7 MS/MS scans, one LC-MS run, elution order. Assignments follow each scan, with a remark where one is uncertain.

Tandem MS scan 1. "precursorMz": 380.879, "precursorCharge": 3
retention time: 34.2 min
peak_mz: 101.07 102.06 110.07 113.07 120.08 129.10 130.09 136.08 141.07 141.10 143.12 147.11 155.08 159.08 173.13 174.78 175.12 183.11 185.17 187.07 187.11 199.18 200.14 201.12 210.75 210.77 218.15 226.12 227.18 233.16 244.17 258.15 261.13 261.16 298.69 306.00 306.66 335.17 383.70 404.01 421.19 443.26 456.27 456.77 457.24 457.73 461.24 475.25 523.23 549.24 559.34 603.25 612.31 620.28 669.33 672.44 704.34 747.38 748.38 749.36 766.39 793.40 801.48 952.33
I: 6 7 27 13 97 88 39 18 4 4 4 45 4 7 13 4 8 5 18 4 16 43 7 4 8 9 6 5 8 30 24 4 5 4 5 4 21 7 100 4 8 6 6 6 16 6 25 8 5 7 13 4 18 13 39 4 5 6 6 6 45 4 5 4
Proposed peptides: {"ILFPGHEQAK isolated at M+1": 0.99}
Share of listed intensity explained: 71%
Bonds covered: 7 of 9
Taxon: Clostridioides difficile
Order not fixed by the main ion series: E7-Q8
Explained peaks:
immonium Q	101.07
immonium E	102.06
immonium H	110.07
immonium F	120.08
y1-H2O	129.10
y1-NH3	130.09
y1	147.11
PG internal	155.08
a2	199.18
y2-H2O	200.14
y2-NH3	201.12
y2	218.15
b2	227.18
LF-CO internal	233.16
LF internal	261.16
y5 2+	306.66
y6 2+	335.17
y7 2+	383.70
PGHE internal	421.19
y4-H2O	457.24
y4	475.25
PGHEQ internal	549.24
y5	612.31
PGHEQA internal	620.28
y6	669.33
y7-H2O	748.38
y7-NH3	749.36
y7	766.39

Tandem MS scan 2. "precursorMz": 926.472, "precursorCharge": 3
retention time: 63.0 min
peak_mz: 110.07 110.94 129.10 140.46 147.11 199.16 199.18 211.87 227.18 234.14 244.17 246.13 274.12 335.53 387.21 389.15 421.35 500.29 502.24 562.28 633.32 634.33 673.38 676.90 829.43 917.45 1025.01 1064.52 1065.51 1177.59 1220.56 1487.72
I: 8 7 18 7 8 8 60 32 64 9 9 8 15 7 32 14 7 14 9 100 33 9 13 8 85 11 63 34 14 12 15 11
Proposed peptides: {"LLIC(cam)IDPGHQGKGDSNLEPVAPGSSSK isolated at M+1": 0.90}
Share of listed intensity explained: 74%
Bonds covered: 8 of 26
Taxon: Clostridioides difficile
Order not fixed by the main ion series: I3-C4, I5-D6, P7-E18, P19-V20, P22-S25
Explained peaks:
immonium H	110.07
y1-H2O	129.10
y1	147.11
a2	199.18
b2	227.18
y2	234.14
IC(cam)-CO internal	246.13
IC(cam) internal	274.12
LIC(cam) internal	387.21
C(cam)ID internal	389.15
b4	500.29
IC(cam)ID internal	502.24
y6	562.28
y7	633.32
y9	829.43
y21 2+	1025.01
b14-NH3	1487.72

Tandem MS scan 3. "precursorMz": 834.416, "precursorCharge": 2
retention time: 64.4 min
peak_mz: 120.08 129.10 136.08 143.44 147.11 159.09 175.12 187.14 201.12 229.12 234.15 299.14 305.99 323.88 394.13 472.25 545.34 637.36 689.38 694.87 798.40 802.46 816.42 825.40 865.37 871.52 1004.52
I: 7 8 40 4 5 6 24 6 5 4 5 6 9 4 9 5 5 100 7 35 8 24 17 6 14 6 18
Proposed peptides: {"YDDLRSDIIQC(cam)IR isolated at M+1": 0.99}
Share of listed intensity explained: 76%
Bonds covered: 6 of 12
Taxon: Clostridioides difficile
Order not fixed by the main ion series: Y1-D2, L4-R5, S6-D7, I9-I12
Explained peaks:
immonium Y	136.08
y1	175.12
DL-CO internal	201.12
DL internal	229.12
b3	394.13
DLRS internal	472.25
y10 2+	637.36
y5	689.38
y11 2+	694.87
y6	802.46
precursor-NH3 2+	825.40
b7	865.37
y8	1004.52

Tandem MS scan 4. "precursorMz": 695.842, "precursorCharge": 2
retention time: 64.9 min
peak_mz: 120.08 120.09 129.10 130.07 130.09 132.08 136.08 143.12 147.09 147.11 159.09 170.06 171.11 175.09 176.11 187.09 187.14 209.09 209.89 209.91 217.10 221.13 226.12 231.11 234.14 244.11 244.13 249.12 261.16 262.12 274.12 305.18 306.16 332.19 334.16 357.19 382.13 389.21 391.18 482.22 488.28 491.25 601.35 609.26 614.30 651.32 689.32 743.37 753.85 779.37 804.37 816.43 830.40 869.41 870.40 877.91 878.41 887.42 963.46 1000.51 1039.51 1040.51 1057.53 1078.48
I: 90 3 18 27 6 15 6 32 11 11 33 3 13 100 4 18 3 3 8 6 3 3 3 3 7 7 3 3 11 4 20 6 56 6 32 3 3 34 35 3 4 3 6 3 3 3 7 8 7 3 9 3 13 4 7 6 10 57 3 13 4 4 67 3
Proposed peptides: {"FWGLGSD(-h2o)GTVGANK": 0.75, "FWGLGSDGT(-h2o)VGANK": 0.10}
The doubt is over which residue is modified.
Taxon: Clostridioides difficile
Explained peaks (best match):
immonium F	120.08
y1-H2O	129.10
y1-NH3	130.09
GL-CO internal	143.12
y1	147.11
immonium W	159.09
GL internal	171.11
WG internal	244.11
y2-NH3	244.13
y2	261.16
a2	306.16
y3	332.19
b2	334.16
WGL internal	357.19
y4	389.21
b3	391.18
y5	488.28
y8	743.37
y9	830.40
y10-H2O	869.41
y10-NH3	870.40
y10	887.42
y11	1000.51
y12-H2O	1039.51
y12-NH3	1040.51
y12	1057.53

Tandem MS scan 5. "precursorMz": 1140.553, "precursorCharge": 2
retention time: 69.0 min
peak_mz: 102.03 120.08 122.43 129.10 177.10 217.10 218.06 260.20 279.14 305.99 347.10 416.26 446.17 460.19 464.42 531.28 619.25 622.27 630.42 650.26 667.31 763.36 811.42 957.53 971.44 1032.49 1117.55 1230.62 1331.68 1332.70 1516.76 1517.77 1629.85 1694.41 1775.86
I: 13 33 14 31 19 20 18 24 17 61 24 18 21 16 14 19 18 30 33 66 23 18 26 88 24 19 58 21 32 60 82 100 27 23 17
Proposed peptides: {"GFGC(cam)EVIGQTIC(cam)PDDKEIIK isolated at M+1": 0.90}
Share of listed intensity explained: 64%
Bonds covered: 8 of 19
Taxon: Clostridioides difficile
Order not fixed by the main ion series: G1-V6, G8-Q9, P13-D15, K16-I18, I19-K20
Explained peaks:
immonium F	120.08
y1-H2O	129.10
a2	177.10
GC(cam) internal	218.06
y2	260.20
GC(cam)E internal	347.10
GC(cam)EV internal	446.17
a6	622.27
y5	630.42
b6	650.26
b7	763.36
y8	957.53
y9	1117.55
y10	1230.62
y11	1331.68
y13	1516.76
y13 M+1	1517.77
y14	1629.85

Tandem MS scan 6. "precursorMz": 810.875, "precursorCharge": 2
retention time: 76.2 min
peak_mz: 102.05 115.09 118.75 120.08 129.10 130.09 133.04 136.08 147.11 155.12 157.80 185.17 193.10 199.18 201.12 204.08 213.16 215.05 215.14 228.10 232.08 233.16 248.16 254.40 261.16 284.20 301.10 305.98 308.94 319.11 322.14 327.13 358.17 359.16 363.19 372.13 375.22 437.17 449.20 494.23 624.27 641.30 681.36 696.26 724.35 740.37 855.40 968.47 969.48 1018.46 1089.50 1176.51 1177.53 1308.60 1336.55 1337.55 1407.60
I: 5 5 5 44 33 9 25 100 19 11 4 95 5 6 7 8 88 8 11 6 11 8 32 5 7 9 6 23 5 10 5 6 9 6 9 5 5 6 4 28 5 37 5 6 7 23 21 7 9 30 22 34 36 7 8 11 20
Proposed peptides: {"VLAC(cam)SAYDVFMDTK isolated at M+1": 0.99}
Share of listed intensity explained: 73%
Bonds covered: 11 of 13
Taxon: Clostridioides difficile
Order not fixed by the main ion series: V1-L2, C4-S5
Explained peaks:
immonium F	120.08
y1-H2O	129.10
y1-NH3	130.09
immonium C(cam)	133.04
immonium Y	136.08
y1	147.11
a2	185.17
AC(cam)-CO internal	204.08
b2	213.16
AC(cam) internal	232.08
y2	248.16
b3	284.20
AC(cam)S-H2O internal	301.10
AC(cam)S internal	319.11
SAY internal	322.14
y3	363.19
SAYD internal	437.17
AYDV internal	449.20
y4	494.23
y5-NH3	624.27
y5	641.30
y6	740.37
y7	855.40
y8	1018.46
y9	1089.50
y11	1336.55
y11 M+1	1337.55
y12	1407.60

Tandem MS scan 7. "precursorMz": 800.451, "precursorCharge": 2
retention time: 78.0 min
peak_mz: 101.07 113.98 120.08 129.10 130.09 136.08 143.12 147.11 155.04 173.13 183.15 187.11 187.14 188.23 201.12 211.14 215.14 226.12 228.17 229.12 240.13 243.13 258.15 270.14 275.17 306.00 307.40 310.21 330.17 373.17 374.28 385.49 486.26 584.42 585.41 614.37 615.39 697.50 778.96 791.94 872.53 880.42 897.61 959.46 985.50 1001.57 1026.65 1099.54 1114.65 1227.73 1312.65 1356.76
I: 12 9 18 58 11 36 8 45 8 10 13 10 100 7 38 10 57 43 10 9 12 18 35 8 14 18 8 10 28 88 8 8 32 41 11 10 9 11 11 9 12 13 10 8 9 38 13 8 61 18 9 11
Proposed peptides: {"(carb)-SIEIIEKENLLQK": 0.85}
Share of listed intensity explained: 53%
Bonds covered: 8 of 12
Taxon: Clostridioides difficile
Order not fixed by the main ion series: S1-I2, K7-E8, N9-L11
Explained peaks:
immonium Q	101.07
y1-H2O	129.10
y1-NH3	130.09
y1	147.11
IE-CO internal	215.14
b2-H2O	226.12
IE internal	243.13
y2-NH3	258.15
y2	275.17
b3	373.17
b4	486.26
y10 2+	614.37
y5	615.39
precursor-NH3 2+	791.94
y7	872.53
b8	985.50
y8	1001.57
y9	1114.65
y10	1227.73
y11	1356.76

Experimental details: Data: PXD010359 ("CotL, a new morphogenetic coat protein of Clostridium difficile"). This one is from Clostridioides difficile 630. Conditions of this sample: strain: 630; material: spores; extract: total spore proteins, urea 8 M. Proteolysis: trypsin. Acquisition details: instrument Q Exactive HF, fragmentation HCD.